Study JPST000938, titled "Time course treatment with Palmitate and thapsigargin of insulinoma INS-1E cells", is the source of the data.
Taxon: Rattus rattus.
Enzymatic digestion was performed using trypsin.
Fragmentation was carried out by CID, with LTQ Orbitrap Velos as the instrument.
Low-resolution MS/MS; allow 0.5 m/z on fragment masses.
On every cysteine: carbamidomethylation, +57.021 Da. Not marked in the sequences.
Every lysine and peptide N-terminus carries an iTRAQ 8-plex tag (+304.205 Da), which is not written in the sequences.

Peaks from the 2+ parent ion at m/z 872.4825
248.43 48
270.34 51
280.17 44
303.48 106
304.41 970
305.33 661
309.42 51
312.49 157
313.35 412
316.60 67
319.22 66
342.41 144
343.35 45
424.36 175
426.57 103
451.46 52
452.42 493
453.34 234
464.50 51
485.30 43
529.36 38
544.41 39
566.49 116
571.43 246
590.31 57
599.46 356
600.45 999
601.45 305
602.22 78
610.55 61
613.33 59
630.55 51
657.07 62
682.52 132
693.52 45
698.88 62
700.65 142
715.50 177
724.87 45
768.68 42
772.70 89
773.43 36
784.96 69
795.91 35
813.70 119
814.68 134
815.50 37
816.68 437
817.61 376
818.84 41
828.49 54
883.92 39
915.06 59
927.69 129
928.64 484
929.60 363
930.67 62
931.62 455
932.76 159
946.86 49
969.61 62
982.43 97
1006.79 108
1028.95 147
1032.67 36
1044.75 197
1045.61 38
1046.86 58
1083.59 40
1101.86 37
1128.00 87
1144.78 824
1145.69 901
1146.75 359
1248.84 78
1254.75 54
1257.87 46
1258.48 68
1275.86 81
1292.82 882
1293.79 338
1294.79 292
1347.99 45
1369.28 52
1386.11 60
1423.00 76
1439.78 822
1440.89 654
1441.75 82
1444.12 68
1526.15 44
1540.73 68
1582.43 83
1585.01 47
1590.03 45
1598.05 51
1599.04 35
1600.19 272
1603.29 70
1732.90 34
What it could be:
  FFTLDTDLQALR (0.99)
Chemical formula: C73[13C]7H126N19[15N]O23
Calculated monoisotopic mass: 1742.9510 Da
Error: -0.3 ppm
Intensity explained: 50%
Cleavages seen: 8 of 11
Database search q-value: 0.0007
Residues the ladder does not order: Q9-R12
Fragment annotation:
  600.45 y5
  715.50 y6
  816.68 y7
  931.62 y8
  1044.75 y9
  1145.69 y10
  1292.82 y11
  452.42 b1
  599.46 b2
  700.65 b3
  813.70 b4
  928.64 b5
  1144.78 b7
  1257.87 b8
  270.34 y2-H2O
  342.41 y3-NH3
  1275.86 y11-NH3
  682.52 b3-H2O
  424.36 a1
  571.43 a2
  601.45 y5 iso1
  929.60 b5 iso1
  932.76 y8 iso1
  1045.61 y9 iso1
  1146.75 y10 iso1
  1293.79 y11 iso1